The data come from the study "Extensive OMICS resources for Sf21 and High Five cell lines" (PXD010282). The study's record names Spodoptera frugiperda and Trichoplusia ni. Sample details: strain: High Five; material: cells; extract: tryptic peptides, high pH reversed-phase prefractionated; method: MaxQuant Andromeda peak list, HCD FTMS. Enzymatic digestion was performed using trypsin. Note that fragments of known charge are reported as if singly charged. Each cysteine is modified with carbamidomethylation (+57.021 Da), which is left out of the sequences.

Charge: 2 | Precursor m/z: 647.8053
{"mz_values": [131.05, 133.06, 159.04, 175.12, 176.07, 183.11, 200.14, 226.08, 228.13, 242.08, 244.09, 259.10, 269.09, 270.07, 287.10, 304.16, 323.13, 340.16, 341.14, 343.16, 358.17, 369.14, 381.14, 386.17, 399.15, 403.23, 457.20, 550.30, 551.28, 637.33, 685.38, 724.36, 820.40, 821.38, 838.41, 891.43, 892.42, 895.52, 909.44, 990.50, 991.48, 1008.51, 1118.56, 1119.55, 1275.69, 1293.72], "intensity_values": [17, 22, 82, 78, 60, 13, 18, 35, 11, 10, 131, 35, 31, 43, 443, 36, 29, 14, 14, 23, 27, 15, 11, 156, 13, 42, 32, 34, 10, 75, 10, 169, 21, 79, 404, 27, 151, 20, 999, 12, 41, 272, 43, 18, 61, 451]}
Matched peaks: 175.12: y1 +R | 304.16: y2 +E | 403.23: y3 +V | 550.30: y4 +F | 637.33: y5 +S | 724.36: y6 +S | 838.41: y7 +N | 909.44: y8 +A | 1008.51: y9 +V | 159.04: b1 +[Carbamyl]-D | 287.10: b2 +Q | 386.17: b3 +V | 457.20: b4 +A | 820.40: y7-H2O | 821.38: y7-NH3 | 891.43: y8-H2O | 892.42: y8-NH3 | 990.50: y9-H2O | 991.48: y9-NH3 | 1118.56: y10-H2O | 1119.55: y10-NH3 | 269.09: b2-H2O | 270.07: b2-NH3 | 369.14: b3-NH3 | 131.05: a1 | 259.10: a2 | 358.17: a3 | 200.14: int(QV-CO) | 228.13: int(QV)
Matches:
1) [Carbamyl]-DQVANSSFVER (more likely than not)